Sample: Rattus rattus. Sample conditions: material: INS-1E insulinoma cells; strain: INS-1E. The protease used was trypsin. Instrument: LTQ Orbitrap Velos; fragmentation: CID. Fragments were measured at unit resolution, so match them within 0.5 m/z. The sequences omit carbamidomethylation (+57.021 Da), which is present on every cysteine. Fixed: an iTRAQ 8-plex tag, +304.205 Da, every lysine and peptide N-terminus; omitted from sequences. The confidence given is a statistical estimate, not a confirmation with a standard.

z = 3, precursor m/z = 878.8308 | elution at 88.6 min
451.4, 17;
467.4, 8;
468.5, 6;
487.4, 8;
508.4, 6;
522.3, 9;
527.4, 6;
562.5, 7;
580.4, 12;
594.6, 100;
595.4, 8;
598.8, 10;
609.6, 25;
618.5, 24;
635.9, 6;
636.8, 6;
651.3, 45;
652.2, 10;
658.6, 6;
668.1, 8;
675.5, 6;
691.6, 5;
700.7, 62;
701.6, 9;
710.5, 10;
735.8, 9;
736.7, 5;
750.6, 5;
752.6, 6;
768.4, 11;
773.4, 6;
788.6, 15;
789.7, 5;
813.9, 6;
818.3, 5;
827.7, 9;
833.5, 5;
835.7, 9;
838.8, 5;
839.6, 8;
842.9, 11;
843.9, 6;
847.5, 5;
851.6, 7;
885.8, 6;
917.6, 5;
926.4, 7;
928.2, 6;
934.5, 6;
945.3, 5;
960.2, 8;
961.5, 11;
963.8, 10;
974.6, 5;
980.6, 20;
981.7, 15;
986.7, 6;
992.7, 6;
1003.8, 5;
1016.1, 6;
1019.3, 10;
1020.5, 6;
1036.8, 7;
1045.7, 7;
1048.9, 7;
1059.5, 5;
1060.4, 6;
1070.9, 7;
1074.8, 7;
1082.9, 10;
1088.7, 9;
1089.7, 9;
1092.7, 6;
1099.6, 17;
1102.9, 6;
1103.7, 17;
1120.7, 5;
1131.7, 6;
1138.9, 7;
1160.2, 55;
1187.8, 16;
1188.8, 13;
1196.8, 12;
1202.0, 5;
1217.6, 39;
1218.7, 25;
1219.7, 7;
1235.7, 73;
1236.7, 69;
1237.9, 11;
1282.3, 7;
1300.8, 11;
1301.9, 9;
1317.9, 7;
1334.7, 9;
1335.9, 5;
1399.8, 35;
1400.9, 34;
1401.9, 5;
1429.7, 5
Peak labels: 594.6 b9++; 1235.7 y11+; 1236.7 y11+ isotope; 700.7 b11++; 1399.8 b11+; 1400.9 b11+ isotope; 609.6 y11-H2O++; 618.5 y11++; 980.6 y8+ or y18++; 1099.6 b19++; 1187.8 b9+; 788.6 b5+; 1188.8 b9+ isotope; 768.4 y6+; 1300.8 b10+; 1301.9 b10+ isotope; 1334.7 y12+; 1088.7 b8+; 668.1 y12++; 562.5 b3+; 675.5 b4+; 508.4 y4+; 789.7 b5+ isotope; 974.6 b7+; 1335.9 y12+ isotope; 1120.7 y10-H2O+
Candidate: GTVLLADNVIVPGTPDFLAYVR (99%)
Modifications: only the fixed ones | Elemental formula: C115[13C]7H196N29[15N]O34 | Precursor mass error: -1.1 ppm | Share of listed intensity explained: 46% | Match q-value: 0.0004 | Source protein: Catechol O-methyltransferase (Comt, P22734) | Position in protein: 206-227 | Residues the ladder does not order: G1-V3, A6-D7, P12-D16, F17-L18, Y20-R22